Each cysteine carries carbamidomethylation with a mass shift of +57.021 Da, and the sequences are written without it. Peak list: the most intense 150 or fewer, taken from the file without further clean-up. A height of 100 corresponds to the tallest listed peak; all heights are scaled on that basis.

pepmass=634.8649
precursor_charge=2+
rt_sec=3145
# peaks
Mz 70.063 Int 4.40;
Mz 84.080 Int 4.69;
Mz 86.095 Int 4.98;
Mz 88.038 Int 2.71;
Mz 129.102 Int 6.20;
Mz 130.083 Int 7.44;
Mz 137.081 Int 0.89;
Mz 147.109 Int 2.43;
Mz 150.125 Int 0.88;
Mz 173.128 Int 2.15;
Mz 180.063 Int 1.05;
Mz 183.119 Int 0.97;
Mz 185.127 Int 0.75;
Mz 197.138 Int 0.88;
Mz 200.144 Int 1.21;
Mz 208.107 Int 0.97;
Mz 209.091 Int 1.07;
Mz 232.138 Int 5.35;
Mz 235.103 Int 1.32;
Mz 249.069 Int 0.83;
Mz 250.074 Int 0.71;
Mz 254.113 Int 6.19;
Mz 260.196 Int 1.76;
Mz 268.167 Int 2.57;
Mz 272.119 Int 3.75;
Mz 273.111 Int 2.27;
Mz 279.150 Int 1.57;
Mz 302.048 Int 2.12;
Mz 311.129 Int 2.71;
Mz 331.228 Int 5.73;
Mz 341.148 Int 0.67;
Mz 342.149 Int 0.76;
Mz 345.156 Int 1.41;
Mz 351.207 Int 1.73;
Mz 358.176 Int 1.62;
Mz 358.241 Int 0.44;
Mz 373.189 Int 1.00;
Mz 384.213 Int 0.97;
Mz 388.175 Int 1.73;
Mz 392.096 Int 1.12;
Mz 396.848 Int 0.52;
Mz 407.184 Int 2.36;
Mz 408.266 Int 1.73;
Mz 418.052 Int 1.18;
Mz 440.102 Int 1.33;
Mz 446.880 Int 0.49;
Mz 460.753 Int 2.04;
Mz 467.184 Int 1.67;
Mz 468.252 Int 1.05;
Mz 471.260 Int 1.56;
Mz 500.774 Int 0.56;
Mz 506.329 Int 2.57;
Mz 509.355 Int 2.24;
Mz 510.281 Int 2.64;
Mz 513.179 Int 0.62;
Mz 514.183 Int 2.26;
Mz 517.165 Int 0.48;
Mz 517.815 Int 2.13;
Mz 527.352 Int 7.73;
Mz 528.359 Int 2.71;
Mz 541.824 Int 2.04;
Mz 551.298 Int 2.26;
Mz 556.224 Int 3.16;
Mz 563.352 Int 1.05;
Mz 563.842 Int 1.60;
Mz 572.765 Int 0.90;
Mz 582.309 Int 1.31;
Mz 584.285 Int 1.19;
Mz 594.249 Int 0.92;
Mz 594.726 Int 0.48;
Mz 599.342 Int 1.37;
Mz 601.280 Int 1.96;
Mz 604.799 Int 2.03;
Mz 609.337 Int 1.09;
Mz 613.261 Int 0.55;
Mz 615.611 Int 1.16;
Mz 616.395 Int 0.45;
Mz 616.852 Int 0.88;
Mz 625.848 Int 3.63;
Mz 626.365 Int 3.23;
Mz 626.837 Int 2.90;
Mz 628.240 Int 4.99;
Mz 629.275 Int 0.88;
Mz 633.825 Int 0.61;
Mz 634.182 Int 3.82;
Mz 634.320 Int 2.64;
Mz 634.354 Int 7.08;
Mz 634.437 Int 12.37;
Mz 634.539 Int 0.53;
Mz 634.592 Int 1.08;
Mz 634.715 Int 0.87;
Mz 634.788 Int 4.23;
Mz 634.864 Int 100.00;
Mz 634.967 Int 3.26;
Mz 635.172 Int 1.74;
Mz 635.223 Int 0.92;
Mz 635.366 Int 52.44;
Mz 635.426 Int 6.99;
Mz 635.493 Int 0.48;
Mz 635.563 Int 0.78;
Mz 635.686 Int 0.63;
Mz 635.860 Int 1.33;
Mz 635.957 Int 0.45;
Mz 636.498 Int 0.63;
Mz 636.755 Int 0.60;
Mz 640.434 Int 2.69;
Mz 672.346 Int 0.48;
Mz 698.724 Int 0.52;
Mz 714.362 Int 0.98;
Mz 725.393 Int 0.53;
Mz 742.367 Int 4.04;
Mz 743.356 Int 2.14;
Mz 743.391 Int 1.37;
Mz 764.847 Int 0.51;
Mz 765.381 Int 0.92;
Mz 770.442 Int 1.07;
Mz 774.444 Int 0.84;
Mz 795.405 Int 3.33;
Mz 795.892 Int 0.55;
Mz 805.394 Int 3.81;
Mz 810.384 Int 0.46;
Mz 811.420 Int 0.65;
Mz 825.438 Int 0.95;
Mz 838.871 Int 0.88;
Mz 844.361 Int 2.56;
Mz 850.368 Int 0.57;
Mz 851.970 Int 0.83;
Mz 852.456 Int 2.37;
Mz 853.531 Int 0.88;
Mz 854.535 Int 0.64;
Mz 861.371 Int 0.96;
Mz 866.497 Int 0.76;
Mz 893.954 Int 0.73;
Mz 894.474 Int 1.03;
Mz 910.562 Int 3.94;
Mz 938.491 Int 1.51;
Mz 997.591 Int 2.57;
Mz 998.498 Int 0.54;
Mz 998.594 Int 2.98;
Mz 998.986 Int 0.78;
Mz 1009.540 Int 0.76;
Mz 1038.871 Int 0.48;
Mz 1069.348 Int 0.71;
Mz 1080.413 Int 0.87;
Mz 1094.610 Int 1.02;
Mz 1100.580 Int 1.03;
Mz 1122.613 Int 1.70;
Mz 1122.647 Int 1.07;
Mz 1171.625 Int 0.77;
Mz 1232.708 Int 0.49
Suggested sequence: (fo)-DKSGNVLPVALK (80%); other (20%)
Precursor neutral mass: 1267.715 Da
Peak assignments: y1 +K at 147.109 | y2 +L at 260.196 | y3 +A at 331.228 | y5 +PV at 527.352 | y6 +L at 640.434 | y8 +NV at 853.531 | y9 +G at 910.562 | y10 +S at 997.591 | y11++ +K at 563.352 | b2 +(fo)-DK at 272.119 | b6 at 629.275 | b7 +L at 742.367 | b9 +PV at 938.491 | b10 +A at 1009.540 | b11 +L at 1122.613 | y1-H2O at 129.102 | y1-NH3 at 130.083 | b2-H2O at 254.113 | b3-H2O at 341.148 | b9-H2O++ at 460.753 | a11 at 1094.610 | prec-H2O++ at 625.848 | P immonium at 70.063 | K-NH3 immonium at 84.080 | L/I immonium at 86.095 | D immonium at 88.038 | y5 isotope at 528.359 | y8 isotope at 854.535 | y10 isotope at 998.594

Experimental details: The sample was prepared from Morus alba. Experimental condition: material: suspension culture cells; extract: total protein, phenol extraction, tryptic digest; time: 48 h. Enzymatic digestion was performed using trypsin. Acquired on 6550 iFunnel Q-TOF LC/MS with CID.